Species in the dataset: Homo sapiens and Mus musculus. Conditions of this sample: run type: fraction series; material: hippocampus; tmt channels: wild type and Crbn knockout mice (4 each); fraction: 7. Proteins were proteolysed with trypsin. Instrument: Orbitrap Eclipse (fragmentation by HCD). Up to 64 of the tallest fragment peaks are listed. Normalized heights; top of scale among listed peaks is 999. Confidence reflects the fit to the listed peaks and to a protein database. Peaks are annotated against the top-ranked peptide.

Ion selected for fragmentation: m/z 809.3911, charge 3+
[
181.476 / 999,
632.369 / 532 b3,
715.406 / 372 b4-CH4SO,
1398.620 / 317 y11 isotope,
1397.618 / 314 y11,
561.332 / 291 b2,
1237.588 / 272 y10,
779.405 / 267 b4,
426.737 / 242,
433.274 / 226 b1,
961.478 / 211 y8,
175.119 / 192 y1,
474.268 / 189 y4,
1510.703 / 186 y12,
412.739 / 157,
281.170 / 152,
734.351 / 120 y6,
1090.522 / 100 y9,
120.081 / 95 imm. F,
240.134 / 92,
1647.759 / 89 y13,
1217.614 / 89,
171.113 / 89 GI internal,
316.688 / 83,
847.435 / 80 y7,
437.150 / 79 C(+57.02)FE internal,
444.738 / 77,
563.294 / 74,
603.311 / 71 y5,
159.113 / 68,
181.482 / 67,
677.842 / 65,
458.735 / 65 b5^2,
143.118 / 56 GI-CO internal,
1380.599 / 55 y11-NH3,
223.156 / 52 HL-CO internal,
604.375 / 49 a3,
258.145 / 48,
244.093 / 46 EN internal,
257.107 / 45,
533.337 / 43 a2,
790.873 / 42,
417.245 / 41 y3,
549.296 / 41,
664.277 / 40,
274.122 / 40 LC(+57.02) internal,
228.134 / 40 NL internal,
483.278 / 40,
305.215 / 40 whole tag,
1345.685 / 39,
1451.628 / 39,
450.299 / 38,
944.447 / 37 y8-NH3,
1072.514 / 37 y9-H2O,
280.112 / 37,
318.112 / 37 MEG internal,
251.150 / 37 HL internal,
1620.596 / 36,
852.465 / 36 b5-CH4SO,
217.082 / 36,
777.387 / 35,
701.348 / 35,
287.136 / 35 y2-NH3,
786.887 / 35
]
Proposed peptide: (+304.21)-QQAM(+15.99)HLC(+57.02)FENLMEGIER 0.99
PTMs: a TMTpro tag on the N-terminus, oxidation on M4 and carbamidomethylation on C7
Molecular formula: C96[13C]7H165N27[15N]2O32S3
Calculated monoisotopic mass: 2425.1513 Da
Error: +0.1 ppm
Share of listed intensity explained: 64%
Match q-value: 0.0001
Precursor neutral mass: 2425.151 Da